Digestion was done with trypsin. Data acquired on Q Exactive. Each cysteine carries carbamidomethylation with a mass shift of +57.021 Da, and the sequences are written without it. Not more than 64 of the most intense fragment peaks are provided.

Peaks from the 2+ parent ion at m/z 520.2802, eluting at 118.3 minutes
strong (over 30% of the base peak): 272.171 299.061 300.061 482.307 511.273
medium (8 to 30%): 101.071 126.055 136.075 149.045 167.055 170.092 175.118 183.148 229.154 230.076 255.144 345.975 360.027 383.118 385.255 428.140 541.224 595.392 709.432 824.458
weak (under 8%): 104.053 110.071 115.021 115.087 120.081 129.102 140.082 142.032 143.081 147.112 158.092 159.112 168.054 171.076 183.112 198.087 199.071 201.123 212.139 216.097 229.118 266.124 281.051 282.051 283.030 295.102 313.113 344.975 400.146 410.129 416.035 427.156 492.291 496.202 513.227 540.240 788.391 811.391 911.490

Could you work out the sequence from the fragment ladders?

Precursor at m/z 520.2802 and 2+, hence neutral mass 1038.546 Da.

y series | from C-terminus | start H2O + H+ (19.018):
y1 175.118: +156.100 = R
y2 272.171: +97.053 = P
y3 385.255: +113.084 = L/I
y4 482.307: +97.052 = P
y5 595.392: +113.085 = L/I
y6 709.432: +114.040 = N
y7 824.458: +115.026 = D
y8 911.490: +87.032 = S
Beyond the last y ion, up to the whole peptide (MH+): 128.06 = Q

QSDNLPLPR matches; calculated mass 1038.546 Da. Caveat: nothing in these steps tells L from I.

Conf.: confident, 99%
Fragment annotation: y1 175.118, y2 272.171, y3 385.255, y4 482.307, y5 595.392, y6 709.432, y7 824.458, y8 911.490, b2 216.097, y1-NH3 158.092, y2-NH3 255.144, b2-H2O 198.087, b2-NH3 199.071, b3-H2O 313.113, b4-H2O 427.156, b4-NH3 428.140, b5-H2O 540.240, b5-NH3 541.224, a1 101.071, precursor-H2O^2 511.273, int(DN) 230.076